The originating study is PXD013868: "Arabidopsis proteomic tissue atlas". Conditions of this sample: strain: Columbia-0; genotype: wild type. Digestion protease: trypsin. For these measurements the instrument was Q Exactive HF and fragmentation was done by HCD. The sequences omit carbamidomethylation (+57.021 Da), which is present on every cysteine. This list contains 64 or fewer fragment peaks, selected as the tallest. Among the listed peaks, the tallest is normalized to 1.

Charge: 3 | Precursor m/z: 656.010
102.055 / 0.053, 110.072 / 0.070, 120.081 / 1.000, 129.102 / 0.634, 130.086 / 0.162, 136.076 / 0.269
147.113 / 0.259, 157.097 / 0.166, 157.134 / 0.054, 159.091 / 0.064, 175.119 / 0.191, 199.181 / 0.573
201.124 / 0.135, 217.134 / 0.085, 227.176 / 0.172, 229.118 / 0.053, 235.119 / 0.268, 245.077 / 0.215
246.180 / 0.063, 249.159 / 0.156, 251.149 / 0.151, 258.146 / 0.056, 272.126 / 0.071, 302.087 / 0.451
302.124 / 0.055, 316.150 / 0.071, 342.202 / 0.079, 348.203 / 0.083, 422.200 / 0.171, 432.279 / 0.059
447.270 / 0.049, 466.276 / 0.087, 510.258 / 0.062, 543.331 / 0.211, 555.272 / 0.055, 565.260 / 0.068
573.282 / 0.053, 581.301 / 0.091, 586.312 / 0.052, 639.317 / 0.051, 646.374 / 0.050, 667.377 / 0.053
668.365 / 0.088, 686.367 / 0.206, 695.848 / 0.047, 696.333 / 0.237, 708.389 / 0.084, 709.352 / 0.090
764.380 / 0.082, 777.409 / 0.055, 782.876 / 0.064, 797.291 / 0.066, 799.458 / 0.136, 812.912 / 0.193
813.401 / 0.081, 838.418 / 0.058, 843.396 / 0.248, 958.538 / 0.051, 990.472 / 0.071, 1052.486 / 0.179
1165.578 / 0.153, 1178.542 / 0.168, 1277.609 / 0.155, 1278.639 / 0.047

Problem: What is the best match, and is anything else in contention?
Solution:
1. IIDPHLVSTFFDDYKR, probability 99%

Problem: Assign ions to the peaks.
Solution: 110.072 immonium H | 120.081 immonium F | 136.076 immonium Y | 175.119 y1 | 199.181 a2 | 201.124 internal ID-CO | 227.176 b2 | 229.118 internal ID | 235.119 internal PH | 251.149 internal HL | 342.202 b3 | 348.203 internal PHL | 422.200 y6^2+ | 447.270 internal PHLV | 466.276 y3 | 581.301 y4 | 639.317 y10^2+ | 695.848 y11^2+ | 696.333 y5 | 764.380 y12^2+ | 812.912 y13^2+ | 843.396 y6 | 958.538 b9-H2O | 990.472 y7 | 1178.542 y9 | 1277.609 y10
Another precursor seems to contribute: EKSDIIILDDNFESVVK, charge 3, m/z 655.35; its peaks: 147.113 y1 | 246.180 y2 | 258.146 b2 | 432.279 y4 | 573.282 b5 | 686.367 b6 | 708.389 y6 | 799.458 b7 | 1052.486 y9 | 1165.578 y10